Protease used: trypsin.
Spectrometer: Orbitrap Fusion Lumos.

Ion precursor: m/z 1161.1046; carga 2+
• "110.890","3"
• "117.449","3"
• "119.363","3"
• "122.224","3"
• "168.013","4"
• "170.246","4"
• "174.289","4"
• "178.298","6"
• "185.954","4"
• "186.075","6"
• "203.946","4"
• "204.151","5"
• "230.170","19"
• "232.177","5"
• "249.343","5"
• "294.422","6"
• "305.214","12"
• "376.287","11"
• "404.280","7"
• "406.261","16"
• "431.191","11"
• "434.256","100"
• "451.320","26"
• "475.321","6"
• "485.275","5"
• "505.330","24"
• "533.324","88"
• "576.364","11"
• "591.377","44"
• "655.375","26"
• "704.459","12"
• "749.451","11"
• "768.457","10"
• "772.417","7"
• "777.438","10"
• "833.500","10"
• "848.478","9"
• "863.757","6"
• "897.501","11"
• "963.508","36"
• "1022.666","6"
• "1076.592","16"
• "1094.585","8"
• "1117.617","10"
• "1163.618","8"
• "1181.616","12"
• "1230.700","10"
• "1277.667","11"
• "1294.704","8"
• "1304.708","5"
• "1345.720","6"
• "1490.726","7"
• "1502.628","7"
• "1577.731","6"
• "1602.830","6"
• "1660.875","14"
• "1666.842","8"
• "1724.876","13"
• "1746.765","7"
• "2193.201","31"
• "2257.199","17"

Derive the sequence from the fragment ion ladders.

The neutral mass calculated from the precursor m/z 1161.1046 and charge 2+ is 2320.195 Da.

The y ions, taken from the C-terminus, build up from water plus a proton (19.018):
y1 451.320: +432.302 = K(+304.21)
y3 655.375: +204.055 = maybe C + T, or G + M(+15.99); order not shown
y4 768.457: +113.082 = L/I
y5 897.501: +129.044 = E
Remainder from the last y ion to MH+: 1423.70 = residues left unassigned

b series, N-terminal end first, starting from the mass of a proton (1.007):
b1 434.256: +433.249 = E with the terminal +304.21
b2 533.324: +99.068 = V
b4 777.438: +244.114 = maybe F + P, or L/I + M; order not shown
b5 848.478: +71.040 = A
b6 963.508: +115.030 = D
b7 1076.592: +113.084 = L/I
b8 1163.618: +87.026 = S
b9 1277.667: +114.049 = N

Between the cleavages of b 1277.667 and y 897.501, by the precursor mass: 147.04 = M(+15.99)

Together the steps give [+304.2071]-EV[gap 244.114]ADLSNM[+15.9949]EL[gap 204.055]K[+304.2071], with each open stretch written as its mass. Leu and Ile weigh the same, so both are written L.

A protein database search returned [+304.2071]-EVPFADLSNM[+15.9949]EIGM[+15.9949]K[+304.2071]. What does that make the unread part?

The gap of 244.114 is PF, calculated 244.121.
The gap of 204.055 is GM[+15.9949], calculated 204.057.
Peptide mass: 2320.194 Da (calculated).

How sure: 99%
Labelled peaks: 434.256 = b1, 533.324 = b2, 591.377 = y3-CH4SO, 963.508 = b6, 655.375 = y3, 451.320 = y1, 505.330 = a2, 1076.592 = b7, 406.261 = a1, 1724.876 = y13-CH4SO, 305.214 = whole tag, 1181.616 = y8-CH4SO, 704.459 = y4-CH4SO, 749.451 = a4, 897.501 = y5, 431.191 = internal PFAD, 1277.667 = b9, 768.457 = y4, 777.438 = b4, 833.500 = y5-CH4SO, 848.478 = b5, 1294.704 = y9-CH4SO, 1163.618 = b8, 1094.585 = y7-CH4SO, 1602.830 = b12-CH4SO